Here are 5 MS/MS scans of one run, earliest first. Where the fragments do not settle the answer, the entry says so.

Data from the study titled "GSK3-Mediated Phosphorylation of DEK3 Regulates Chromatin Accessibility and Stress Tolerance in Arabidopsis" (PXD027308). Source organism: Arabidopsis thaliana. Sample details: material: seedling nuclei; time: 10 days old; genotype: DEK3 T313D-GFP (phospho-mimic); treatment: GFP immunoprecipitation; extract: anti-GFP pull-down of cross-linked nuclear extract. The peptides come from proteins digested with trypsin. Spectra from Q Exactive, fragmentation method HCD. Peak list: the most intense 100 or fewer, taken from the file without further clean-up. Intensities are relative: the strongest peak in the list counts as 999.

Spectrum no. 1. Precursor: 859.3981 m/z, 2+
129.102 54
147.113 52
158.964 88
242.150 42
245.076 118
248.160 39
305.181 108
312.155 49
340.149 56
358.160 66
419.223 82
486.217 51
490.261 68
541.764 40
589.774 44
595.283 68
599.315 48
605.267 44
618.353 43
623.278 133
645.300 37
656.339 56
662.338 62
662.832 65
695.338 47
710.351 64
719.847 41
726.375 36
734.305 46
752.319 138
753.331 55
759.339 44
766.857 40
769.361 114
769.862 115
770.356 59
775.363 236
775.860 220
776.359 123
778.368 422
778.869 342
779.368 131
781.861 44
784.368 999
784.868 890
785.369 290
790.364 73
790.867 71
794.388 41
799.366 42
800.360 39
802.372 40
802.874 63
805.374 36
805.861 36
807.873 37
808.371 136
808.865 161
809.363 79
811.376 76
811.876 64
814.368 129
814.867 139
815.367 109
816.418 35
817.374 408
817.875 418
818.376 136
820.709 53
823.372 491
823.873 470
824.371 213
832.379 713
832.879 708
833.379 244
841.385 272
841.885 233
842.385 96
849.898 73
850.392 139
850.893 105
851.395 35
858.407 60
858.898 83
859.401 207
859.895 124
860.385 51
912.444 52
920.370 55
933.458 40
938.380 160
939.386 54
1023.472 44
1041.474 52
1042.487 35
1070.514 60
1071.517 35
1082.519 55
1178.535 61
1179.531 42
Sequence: EDIQHEADK[Hex]ANGTK (confidence 0.90)
Order taken from the database: E1-D2, A7-D8
What each peak is: 147.113 = y1, 248.160 = y2, 305.181 = y3, 419.223 = y4, 490.261 = y5, 245.076 = b2, 358.160 = b3, 486.217 = b4, 623.278 = b5, 752.319 = b6, 938.380 = b8, 129.102 = y1-H2O, 340.149 = b3-H2O, 605.267 = b5-H2O, 734.305 = b6-H2O, 920.370 = b8-H2O, 595.283 = a5, 850.392 = parent-H2O++, 859.401 = parent++, 850.893 = parent-H2O++ 13C, 851.395 = parent-H2O++ 13C2, 859.895 = parent++ 13C, 939.386 = b8 13C

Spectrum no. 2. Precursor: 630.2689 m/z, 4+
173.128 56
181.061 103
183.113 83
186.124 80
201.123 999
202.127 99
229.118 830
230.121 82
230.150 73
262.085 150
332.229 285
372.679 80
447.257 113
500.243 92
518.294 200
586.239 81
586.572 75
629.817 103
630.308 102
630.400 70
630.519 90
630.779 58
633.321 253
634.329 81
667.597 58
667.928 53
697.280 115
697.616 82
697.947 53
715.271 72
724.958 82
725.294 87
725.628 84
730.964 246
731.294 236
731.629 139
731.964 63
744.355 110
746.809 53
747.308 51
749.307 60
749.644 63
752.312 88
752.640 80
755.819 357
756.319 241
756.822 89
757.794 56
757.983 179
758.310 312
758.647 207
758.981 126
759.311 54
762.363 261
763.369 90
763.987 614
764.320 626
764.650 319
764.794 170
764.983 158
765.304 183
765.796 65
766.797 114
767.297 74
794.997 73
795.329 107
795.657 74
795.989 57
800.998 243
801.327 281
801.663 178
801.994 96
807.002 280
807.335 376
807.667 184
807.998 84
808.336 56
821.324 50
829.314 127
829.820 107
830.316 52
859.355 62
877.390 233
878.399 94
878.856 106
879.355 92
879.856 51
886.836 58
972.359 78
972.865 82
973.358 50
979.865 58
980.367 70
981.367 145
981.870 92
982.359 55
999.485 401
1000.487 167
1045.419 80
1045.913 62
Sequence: VEVTKDEGQAEATNMDEDADGKK + a calcium ion in place of two protons (+37.947 Da) (site open) (confidence 0.90)
What each peak is: 332.229 = y3, 447.257 = y4, 518.294 = y5, 633.321 = y6, 762.363 = y7, 877.390 = y8, 766.797 = y14++, 981.367 = y18++, 1045.419 = y19++, 697.280 = y19+++, 730.964 = y20+++, 763.987 = y21+++, 807.002 = y22+++, 229.118 = b2, 755.819 = b14++, 878.856 = b16++, 744.355 = y7-H2O, 372.679 = y7-H2O++, 757.794 = y14-H2O++, 972.359 = y18-H2O++, 746.809 = b14-H2O++, 201.123 = a2, 186.124 = int. GK, 230.150 = int. TK, 202.127 = a2 13C, 230.121 = b2 13C, 634.329 = y6 13C, 697.616 = y19+++ 13C, 697.947 = y19+++ 13C2, 731.294 = y20+++ 13C, 731.629 = y20+++ 13C2, 731.964 = y20+++ 13C3, 747.308 = b14-H2O++ 13C, 756.319 = b14++ 13C, 756.822 = b14++ 13C2, 763.369 = y7 13C, 764.320 = y21+++ 13C, 764.650 = y21+++ 13C2, 764.983 = y21+++ 13C3, 767.297 = y14++ 13C, 807.335 = y22+++ 13C, 807.667 = y22+++ 13C2, 807.998 = y22+++ 13C3, 878.399 = y8 13C, 879.355 = b16++ 13C, 879.856 = b16++ 13C2, 972.865 = y18-H2O++ 13C, 981.870 = y18++ 13C, 1045.913 = y19++ 13C

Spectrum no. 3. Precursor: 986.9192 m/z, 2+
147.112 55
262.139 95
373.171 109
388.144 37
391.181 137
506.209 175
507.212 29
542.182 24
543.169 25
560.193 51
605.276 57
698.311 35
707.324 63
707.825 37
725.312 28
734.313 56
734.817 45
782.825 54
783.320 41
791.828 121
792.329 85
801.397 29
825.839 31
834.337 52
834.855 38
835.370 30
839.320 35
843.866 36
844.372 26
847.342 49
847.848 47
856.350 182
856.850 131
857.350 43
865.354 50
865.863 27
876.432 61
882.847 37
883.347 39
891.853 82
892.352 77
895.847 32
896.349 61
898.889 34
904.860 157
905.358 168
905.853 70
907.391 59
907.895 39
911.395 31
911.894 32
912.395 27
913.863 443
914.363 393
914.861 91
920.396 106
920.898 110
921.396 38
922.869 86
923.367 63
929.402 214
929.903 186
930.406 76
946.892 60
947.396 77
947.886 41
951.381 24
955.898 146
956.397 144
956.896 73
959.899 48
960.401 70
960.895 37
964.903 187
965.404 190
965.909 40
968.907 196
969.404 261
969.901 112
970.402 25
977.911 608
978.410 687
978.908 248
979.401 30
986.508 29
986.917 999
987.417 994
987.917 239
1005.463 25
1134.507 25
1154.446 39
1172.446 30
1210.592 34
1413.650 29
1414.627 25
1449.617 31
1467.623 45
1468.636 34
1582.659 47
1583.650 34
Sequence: no peptide assigned

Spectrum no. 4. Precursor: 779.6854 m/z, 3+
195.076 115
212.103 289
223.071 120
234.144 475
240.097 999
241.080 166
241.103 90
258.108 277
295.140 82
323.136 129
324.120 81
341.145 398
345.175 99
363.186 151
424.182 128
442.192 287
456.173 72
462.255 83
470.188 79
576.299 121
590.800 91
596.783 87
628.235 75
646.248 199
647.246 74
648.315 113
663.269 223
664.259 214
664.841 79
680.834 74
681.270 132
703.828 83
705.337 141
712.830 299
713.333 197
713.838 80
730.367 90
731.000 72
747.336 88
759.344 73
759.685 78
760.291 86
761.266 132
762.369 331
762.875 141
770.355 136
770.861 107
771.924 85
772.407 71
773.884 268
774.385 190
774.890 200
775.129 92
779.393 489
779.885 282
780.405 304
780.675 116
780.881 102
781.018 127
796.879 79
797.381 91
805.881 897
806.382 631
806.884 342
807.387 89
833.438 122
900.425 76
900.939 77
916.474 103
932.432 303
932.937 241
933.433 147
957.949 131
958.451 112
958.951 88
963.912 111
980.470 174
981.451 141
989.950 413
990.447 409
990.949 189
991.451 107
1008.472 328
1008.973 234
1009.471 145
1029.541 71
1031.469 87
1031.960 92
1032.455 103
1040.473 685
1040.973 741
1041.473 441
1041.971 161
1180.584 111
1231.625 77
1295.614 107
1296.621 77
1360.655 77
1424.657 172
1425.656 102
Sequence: EQTDD[Dehydrated]GVSVEDTVM[Oxidation]KENVESK (confidence 0.65); alternatively EQTD[Dehydrated]DGVSVEDTVM[Oxidation]KENVESK (confidence 0.15); alternatively another sequence or form (confidence 0.20)
What each peak is for the first candidate: 234.144 = y2, 363.186 = y3, 462.255 = y4, 576.299 = y5, 705.337 = y6, 833.438 = y7, 980.470 = y8, 1180.584 = y10, 590.800 = y10++, 1295.614 = y11, 648.315 = y11++, 1424.657 = y12, 712.830 = y12++, 762.369 = y13++, 805.881 = y14++, 932.432 = y17++, 989.950 = y18++, 1040.473 = y19++, 258.108 = b2, 345.175 = y3-H2O, 916.474 = y8-CH4SO, 1360.655 = y12-CH4SO, 680.834 = y12-CH4SO++, 703.828 = y12-H2O++, 730.367 = y13-CH4SO++, 773.884 = y14-CH4SO++, 796.879 = y14-H2O++, 957.949 = y18-CH4SO++, 1008.472 = y19-CH4SO++, 1031.469 = y19-H2O++, 240.097 = b2-H2O, 241.080 = b2-NH3, 341.145 = b3-H2O, 456.173 = b4-H2O, 241.103 = b2-H2O 13C, 713.333 = y12++ 13C, 713.838 = y12++ 13C2, 762.875 = y13++ 13C, 774.385 = y14-CH4SO++ 13C, 774.890 = y14-CH4SO++ 13C2, 797.381 = y14-H2O++ 13C, 806.382 = y14++ 13C, 806.884 = y14++ 13C2, 807.387 = y14++ 13C3, 932.937 = y17++ 13C, 933.433 = y17++ 13C2, 958.451 = y18-CH4SO++ 13C, 958.951 = y18-CH4SO++ 13C2, 990.447 = y18++ 13C, 990.949 = y18++ 13C2, 991.451 = y18++ 13C3, 1008.973 = y19-CH4SO++ 13C, 1009.471 = y19-CH4SO++ 13C2, 1040.973 = y19++ 13C, 1041.473 = y19++ 13C2, 1041.971 = y19++ 13C3, 1296.621 = y11 13C, 1425.656 = y12 13C

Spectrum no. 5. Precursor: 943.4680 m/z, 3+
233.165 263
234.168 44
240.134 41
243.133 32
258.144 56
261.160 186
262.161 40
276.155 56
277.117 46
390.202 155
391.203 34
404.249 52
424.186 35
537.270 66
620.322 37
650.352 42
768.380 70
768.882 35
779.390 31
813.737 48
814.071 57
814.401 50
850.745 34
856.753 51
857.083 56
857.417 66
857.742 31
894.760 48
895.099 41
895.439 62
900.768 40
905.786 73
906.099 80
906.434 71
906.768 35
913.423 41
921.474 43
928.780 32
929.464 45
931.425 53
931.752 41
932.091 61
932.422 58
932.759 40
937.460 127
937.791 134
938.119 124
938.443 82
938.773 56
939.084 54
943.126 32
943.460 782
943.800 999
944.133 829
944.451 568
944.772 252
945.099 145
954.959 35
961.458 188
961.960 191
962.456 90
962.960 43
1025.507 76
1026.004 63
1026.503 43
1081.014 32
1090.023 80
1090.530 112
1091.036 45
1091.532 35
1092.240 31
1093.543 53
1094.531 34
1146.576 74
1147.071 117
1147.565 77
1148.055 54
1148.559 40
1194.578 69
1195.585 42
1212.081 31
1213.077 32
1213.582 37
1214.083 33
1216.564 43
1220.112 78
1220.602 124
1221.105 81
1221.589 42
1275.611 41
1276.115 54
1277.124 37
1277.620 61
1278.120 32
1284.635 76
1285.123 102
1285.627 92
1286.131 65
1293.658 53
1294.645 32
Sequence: LFEFLEKPHVTGDVTGDTTVSEKEK with a sodium ion in place of a proton (+21.982 Da); the site is not settled (confidence 0.90)
What each peak is: 276.155 = y2, 404.249 = y3, 620.322 = y5, 921.474 = y8, 1093.543 = y10, 1194.578 = y11, 1293.658 = y12, 961.458 = y18++, 1025.507 = y19++, 1090.023 = y20++, 1146.576 = y21++, 1220.112 = y22++, 813.737 = y22+++, 1284.635 = y23++, 856.753 = y23+++, 261.160 = b2, 390.202 = b3, 537.270 = b4, 650.352 = b5, 779.390 = b6, 768.380 = b13++, 1213.077 = b22++, 258.144 = y2-H2O, 1081.014 = y20-H2O++, 1275.611 = y23-H2O++, 233.165 = a2, 937.460 = parent-H2O+++, 243.133 = int. LE, 277.117 = int. FE, 424.186 = int. FEF, 234.168 = a2 13C, 262.161 = b2 13C, 391.203 = b3 13C, 768.882 = b13++ 13C, 814.071 = y22+++ 13C, 814.401 = y22+++ 13C2, 857.083 = y23+++ 13C, 857.417 = y23+++ 13C2, 937.791 = parent-H2O+++ 13C, 938.119 = parent-H2O+++ 13C2, 961.960 = y18++ 13C, 962.456 = y18++ 13C2, 962.960 = y18++ 13C3, 1026.004 = y19++ 13C, 1026.503 = y19++ 13C2, 1090.530 = y20++ 13C, 1091.036 = y20++ 13C2, 1091.532 = y20++ 13C3, 1147.071 = y21++ 13C, 1147.565 = y21++ 13C2, 1195.585 = y11 13C, 1213.582 = b22++ 13C, 1214.083 = b22++ 13C2, 1276.115 = y23-H2O++ 13C